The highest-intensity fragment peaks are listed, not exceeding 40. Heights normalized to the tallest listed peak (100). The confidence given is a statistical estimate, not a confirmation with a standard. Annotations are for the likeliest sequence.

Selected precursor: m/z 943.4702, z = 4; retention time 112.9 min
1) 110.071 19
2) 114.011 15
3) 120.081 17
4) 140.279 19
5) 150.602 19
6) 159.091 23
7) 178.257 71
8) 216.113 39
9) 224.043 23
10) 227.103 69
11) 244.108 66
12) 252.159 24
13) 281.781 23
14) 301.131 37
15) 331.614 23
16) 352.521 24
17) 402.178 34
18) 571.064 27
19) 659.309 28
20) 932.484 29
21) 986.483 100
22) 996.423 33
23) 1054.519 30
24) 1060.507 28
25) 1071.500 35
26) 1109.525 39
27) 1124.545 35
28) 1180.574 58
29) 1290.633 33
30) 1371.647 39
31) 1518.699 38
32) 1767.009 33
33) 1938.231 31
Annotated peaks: y9 1071.500; y12 1518.699; y17 2+ 986.483; b2 244.108; b3 301.131; b4 402.178; b12 1371.647; a2 216.113; H immonium 110.071; F immonium 120.081; W immonium 159.091
Assignment: GWGTPEIKPYQNLSLDPSAVVFHYAFELFEGMK
Assignment confidence: 0.60
Alternatives: other (prob. 0.40)

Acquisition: Yeast (Saccharomyces cerevisiae) strains expressing HA-tagged Tom40 or a Tom40-18 variant were compared with a pdr5-deletion strain carrying the empty p426-ADH vector, four replicates each. The design likely probes proteins associated with the mitochondrial outer membrane translocase Tom40. Recorded for this sample: organism: Saccharomyces cerevisiae. Cleavage enzyme: trypsin. Fragmentation = HCD.